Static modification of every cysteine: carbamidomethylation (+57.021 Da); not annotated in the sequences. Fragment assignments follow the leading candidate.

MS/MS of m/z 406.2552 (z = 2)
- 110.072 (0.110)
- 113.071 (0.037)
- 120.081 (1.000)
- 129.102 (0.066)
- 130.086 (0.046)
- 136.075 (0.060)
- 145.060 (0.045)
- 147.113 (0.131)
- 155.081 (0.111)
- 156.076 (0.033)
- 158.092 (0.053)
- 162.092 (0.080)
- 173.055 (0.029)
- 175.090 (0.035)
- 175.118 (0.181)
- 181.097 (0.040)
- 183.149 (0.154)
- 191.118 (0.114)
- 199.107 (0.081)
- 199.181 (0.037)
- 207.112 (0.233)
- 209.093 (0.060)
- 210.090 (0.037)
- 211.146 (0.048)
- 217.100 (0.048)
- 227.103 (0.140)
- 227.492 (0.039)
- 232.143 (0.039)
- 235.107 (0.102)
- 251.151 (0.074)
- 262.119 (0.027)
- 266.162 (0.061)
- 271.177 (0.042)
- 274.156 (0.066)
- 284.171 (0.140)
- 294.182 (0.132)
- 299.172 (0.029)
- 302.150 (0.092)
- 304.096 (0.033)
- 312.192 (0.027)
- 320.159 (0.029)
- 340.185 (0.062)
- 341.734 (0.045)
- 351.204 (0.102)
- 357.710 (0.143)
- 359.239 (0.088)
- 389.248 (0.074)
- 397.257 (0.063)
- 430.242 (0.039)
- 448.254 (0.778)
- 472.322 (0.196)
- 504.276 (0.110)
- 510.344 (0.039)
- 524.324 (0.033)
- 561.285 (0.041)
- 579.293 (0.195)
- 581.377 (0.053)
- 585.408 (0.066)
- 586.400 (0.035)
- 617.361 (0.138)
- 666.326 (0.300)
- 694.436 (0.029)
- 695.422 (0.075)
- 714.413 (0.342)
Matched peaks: 175.12 is y1 +R, 359.24 is y3 +AL, 472.32 is y4 +L, 585.41 is y5 +I, 341.73 is y6(2+) +P, 227.10 is b2 +EP, 340.19 is b3 +I, 158.09 is y1-17, 271.18 is y2-17, 209.09 is b2-18, 199.11 is a2, 312.19 is a3
Candidates:
1. EPILALR - 0.95
Formula: C37H66N10O10 | Theoretical neutral mass: 810.4963 Da | Mass error: -0.6 ppm | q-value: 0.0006 | Protein match: Serine/threonine-protein kinase ATR (ATR, F1MLY7) | Species: Bos taurus | Residues the ladder does not order: A5-L6
Probable co-eluting peptide: DGMAFNALIHK (3+, m/z 406.21): 147.11 is y1, 173.06 is b2, 284.17 is y2, 304.10 is b3, 397.26 is y3, 581.38 is y5, 695.42 is y6

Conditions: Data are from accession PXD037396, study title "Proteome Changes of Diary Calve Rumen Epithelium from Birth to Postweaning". Sample origin: Bos taurus. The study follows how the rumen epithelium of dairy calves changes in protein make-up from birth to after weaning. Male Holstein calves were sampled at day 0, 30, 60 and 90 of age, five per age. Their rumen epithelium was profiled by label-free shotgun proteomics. The proteins had been digested by trypsin. The measurements used Q Exactive HF as the mass spectrometer and HCD for fragmentation.